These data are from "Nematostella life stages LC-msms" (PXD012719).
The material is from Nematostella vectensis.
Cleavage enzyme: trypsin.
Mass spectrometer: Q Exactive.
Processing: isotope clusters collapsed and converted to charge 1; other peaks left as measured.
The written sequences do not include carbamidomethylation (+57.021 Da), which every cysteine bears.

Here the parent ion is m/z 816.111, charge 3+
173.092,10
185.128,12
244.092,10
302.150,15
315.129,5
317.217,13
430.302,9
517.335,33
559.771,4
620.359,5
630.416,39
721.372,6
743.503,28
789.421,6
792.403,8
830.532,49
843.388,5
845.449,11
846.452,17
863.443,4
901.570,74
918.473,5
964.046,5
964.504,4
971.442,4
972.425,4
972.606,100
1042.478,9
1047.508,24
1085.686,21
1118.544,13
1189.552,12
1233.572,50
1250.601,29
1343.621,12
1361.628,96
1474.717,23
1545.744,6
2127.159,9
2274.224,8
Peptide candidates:
1. ATFAELREEADQLAASLLSLGIK	99%
PTMs: none
Elemental formula: C108H180N28O36
Cleavages seen: 17 of 22
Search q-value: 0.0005
Protein match: Medium-chain acyl-CoA ligase ACSF2, mitochondrial (NEMVEDRAFT_v1g237955, A7RFX5)
Position in protein: 98-120
Species: Nematostella vectensis
Neutral mass: 2445.311 Da
Order not fixed by the main ion series: A1-T2, A4-E5, L6-R7, G21-K23
Ion assignments: b2 (173.092), internal-LA (185.128), internal-DQ (244.092), b3-H2O (302.150), internal-ADQ (315.129), y3 (317.217), y4 (430.302), y5 (517.335), b10^2+ (559.771), y6 (630.416), y7 (743.503), b7 (789.421), y8 (830.532), y9 (901.570), b8 (918.473), y18^2+ (964.046), y10 (972.606), b9 (1047.508), y11 (1085.686), b10 (1118.544), b11 (1233.572), b12-H2O (1343.621), b12 (1361.628), b13 (1474.717), b14 (1545.744), y20 (2127.159), y21 (2274.224)